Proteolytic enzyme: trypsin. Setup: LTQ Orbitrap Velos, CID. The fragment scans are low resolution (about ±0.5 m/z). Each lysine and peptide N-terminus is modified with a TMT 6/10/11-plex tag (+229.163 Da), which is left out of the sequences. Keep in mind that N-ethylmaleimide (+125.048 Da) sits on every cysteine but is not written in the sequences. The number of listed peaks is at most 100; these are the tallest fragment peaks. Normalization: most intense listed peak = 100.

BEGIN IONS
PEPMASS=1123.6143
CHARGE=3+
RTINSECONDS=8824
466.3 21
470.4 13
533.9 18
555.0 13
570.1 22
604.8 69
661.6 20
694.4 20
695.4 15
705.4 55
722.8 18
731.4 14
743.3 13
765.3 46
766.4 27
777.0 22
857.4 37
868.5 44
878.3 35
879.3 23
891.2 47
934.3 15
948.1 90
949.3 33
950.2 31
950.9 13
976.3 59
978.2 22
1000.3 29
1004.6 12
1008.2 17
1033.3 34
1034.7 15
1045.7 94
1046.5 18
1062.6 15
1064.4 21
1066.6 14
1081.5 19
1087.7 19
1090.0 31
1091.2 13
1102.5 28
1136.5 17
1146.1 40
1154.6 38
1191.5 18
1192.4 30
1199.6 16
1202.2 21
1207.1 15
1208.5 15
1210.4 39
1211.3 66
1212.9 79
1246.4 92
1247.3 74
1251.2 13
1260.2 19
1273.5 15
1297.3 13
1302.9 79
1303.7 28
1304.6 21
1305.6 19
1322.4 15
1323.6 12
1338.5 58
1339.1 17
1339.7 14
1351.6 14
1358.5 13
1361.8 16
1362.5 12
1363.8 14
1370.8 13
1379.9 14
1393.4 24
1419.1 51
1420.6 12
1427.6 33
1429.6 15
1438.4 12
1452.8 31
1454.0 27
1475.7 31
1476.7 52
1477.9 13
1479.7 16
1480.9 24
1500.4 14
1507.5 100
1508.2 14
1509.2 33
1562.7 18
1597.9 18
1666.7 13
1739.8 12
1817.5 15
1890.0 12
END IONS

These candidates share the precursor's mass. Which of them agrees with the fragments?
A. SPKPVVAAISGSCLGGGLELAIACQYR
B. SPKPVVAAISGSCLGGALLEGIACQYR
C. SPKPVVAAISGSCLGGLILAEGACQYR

A, i.e. SPKPVVAAISGSCLGGGLELAIACQYR. The number of matched b and y ions is 34 for A, 27 for B and 24 for C.

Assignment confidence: 99%
Fragment matches:
* 466.3 = y(3)
* 533.9 = b(6) 2+
* 604.8 = b(8) 2+
* 661.6 = b(9) 2+
* 694.4 = y(4)
* 705.4 = b(10) 2+
* 765.3 = y(5)
* 766.4 = y(5) M+1
* 777.0 = b(12) 2+
* 868.5 = b(4)
* 878.3 = y(6)
* 879.3 = y(6) M+1
* 891.2 = b(13) 2+
* 976.3 = b(15) 2+
* 1004.6 = b(16) 2+
* 1033.3 = b(17) 2+
* 1062.6 = y(8)
* 1066.6 = b(6)
* 1090.0 = b(18) 2+
* 1154.6 = b(19) 2+
* 1191.5 = y(9)
* 1210.4 = b(20) 2+
* 1246.4 = b(21) 2+
* 1251.2 = y(23) 2+
* 1302.9 = b(22) 2+
* 1338.5 = b(23) 2+
* 1361.8 = y(11)
* 1452.8 = b(24) 2+
* 1475.7 = y(13)
* 1507.5 = b(25)-H2O 2+
* 1597.9 = b(26) 2+